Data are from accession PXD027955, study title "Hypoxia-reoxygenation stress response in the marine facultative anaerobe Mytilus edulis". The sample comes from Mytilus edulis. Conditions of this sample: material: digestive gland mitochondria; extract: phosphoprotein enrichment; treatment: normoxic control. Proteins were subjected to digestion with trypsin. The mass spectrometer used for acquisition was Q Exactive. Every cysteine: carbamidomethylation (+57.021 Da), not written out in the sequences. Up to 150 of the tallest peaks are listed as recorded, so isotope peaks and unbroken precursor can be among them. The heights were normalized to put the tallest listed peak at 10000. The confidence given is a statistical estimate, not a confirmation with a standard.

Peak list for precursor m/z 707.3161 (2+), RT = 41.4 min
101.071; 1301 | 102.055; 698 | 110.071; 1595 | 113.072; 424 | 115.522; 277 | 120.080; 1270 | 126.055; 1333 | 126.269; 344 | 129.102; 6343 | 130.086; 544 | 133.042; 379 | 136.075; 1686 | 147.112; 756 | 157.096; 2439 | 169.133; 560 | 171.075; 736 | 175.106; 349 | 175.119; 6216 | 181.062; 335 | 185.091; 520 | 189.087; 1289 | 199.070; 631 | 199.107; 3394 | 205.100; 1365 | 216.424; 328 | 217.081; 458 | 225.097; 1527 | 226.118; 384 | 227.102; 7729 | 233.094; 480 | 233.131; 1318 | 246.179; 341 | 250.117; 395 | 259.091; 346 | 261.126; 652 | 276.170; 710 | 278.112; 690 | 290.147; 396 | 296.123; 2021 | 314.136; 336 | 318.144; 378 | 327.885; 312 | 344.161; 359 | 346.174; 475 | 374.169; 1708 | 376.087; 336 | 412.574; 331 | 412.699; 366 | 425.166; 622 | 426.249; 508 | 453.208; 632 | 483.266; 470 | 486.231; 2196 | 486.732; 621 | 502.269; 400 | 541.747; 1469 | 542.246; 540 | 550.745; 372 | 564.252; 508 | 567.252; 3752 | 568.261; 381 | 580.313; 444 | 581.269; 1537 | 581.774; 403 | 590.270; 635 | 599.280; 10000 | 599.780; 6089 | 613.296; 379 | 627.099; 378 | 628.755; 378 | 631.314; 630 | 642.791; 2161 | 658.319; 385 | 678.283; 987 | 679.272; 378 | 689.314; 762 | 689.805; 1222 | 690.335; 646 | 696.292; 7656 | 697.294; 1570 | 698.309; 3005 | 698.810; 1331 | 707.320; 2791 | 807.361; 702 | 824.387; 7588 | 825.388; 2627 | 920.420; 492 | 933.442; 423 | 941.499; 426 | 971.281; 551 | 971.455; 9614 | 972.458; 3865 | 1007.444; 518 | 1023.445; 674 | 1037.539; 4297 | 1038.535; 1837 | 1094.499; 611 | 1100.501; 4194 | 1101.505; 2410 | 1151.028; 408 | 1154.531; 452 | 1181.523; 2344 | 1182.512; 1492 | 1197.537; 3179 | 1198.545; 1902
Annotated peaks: 102.055: a1; 120.080: imm(F); 136.075: imm(Y); 157.096: internal SP-CO; 175.119: y1; 185.091: internal SP; 189.087: a2; 199.070: b2-H2O; 199.107: internal PE-CO; 217.081: b2; 227.102: internal PE; 250.117: internal NY-CO; 276.170: internal FK; 278.112: internal NY; 290.147: y2; 296.123: b3-H2O; 314.136: b3; 374.169: internal PEF; 412.699: y6^2; 425.166: b4-H2O; 453.208: y3; 486.231: y7^2; 486.732: y7^2 isotope; 541.747: y8-H2O^2; 542.246: y8-H2O^2 isotope; 550.745: y8^2; 567.252: y4; 590.270: y9-H2O^2; 599.280: y9^2; 599.780: y9^2 isotope; 642.791: y10^2; 678.283: y5-H2O; 679.272: y5-NH3; 696.292: y5; 697.294: y5 isotope; 698.309: p-H2O^2; 698.810: p-H2O^2 isotope; 707.320: p^2; 807.361: y6-NH3; 824.387: y6; 825.388: y6 isotope; 971.455: y7; 972.458: y7 isotope; 1100.501: y8; 1101.505: y8 isotope; 1197.537: y9; 1198.545: y9 isotope
Suggested sequence: ESPEFKENYDR
Conf.: 99%
Next best: none
Elemental formula: C61H88N16O23
Precursor mass error: -2.2 ppm
Cleavages seen: 10 of 10
Precursor neutral mass: 1412.618 Da